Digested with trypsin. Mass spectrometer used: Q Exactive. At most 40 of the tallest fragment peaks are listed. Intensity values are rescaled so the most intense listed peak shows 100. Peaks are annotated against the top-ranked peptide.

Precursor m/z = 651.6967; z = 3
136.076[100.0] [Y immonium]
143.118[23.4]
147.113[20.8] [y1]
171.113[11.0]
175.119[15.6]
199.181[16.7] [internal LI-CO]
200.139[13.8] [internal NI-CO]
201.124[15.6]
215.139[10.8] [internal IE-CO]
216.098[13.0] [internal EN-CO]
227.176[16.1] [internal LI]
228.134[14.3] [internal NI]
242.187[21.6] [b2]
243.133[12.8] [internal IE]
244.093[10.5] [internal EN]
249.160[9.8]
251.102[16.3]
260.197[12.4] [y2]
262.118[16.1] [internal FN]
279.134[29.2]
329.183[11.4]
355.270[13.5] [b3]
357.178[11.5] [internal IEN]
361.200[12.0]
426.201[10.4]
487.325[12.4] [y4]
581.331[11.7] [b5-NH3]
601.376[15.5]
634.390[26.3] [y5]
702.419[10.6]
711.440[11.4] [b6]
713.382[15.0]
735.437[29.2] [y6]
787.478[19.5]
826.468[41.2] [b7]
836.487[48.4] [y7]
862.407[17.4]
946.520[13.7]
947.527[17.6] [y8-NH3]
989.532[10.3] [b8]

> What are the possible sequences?
1) IKIENIDYQTTFNLIK [99%]